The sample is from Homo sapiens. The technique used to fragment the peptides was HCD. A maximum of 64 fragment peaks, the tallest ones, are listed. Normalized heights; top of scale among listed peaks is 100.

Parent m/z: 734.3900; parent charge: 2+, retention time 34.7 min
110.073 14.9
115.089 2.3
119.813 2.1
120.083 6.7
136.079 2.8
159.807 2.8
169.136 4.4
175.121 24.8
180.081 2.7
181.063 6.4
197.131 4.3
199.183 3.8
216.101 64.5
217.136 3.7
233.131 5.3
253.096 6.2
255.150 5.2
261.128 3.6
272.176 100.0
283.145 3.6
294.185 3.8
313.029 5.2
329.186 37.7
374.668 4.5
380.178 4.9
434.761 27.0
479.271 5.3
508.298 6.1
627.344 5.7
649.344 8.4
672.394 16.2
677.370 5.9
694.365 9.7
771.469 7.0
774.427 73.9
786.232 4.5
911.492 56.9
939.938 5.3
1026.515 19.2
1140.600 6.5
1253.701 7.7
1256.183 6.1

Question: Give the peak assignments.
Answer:
y_1: 175.12
y_2: 272.18
y_5: 677.37
y_6: 774.43
y_7: 911.49
y_8: 1026.52
b_2: 216.10
b_3: 329.19
b_6: 694.37
y_2-NH3: 255.15
int(PY-CO): 233.13
int(DH): 253.10
int(PY): 261.13
int(LIDH): 479.27
imm(H): 110.07
imm(Y): 136.08

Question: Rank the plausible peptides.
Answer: SQLIDHPYLEPR
Conf.: near certain
Next best: -

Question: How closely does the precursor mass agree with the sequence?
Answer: Against the calculated m/z of 734.3832, the error is +9.3 ppm.